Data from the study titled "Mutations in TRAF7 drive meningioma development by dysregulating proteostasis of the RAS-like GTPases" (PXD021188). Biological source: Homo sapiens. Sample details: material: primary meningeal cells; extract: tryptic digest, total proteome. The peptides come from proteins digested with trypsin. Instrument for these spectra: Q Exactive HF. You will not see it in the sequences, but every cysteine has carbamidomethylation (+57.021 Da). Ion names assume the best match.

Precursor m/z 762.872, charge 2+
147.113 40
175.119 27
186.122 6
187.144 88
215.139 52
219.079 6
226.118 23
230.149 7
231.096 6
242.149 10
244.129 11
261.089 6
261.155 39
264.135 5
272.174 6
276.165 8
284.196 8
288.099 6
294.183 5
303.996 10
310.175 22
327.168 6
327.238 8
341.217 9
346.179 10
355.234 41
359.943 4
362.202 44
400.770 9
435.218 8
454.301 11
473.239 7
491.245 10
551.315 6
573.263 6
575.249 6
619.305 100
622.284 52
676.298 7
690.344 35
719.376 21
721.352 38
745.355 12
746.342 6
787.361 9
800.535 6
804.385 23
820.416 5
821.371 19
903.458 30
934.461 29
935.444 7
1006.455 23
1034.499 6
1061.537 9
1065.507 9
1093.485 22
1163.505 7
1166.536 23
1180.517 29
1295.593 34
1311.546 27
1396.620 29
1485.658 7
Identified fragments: 147.113 y1; 261.155 y2; 362.202 y3; 491.245 y4; 622.284 y5; 721.352 y6; 820.416 y7; 934.461 y8; 1065.507 y9; 1295.593 y11; 230.149 b2; 804.385 b7; 903.458 b8; 1034.499 b9; 244.129 y2-NH3; 473.239 y4-H2O; 573.263 b5-H2O; 787.361 b7-NH3
Interpretation: KTETMNVVMETNK
Confidence in the match: very high, 99%
Not ruled out: none
Mods: none | Formula: C62H109N17O23S2 | Calculated mass: 1523.7324 Da | Matched intensity: 33% | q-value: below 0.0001 | Source protein: Nucleoprotein TPR (TPR, P12270) | Precursor neutral mass: 1523.729 Da | Residues whose order the peaks leave open: K1-T2, E3-T4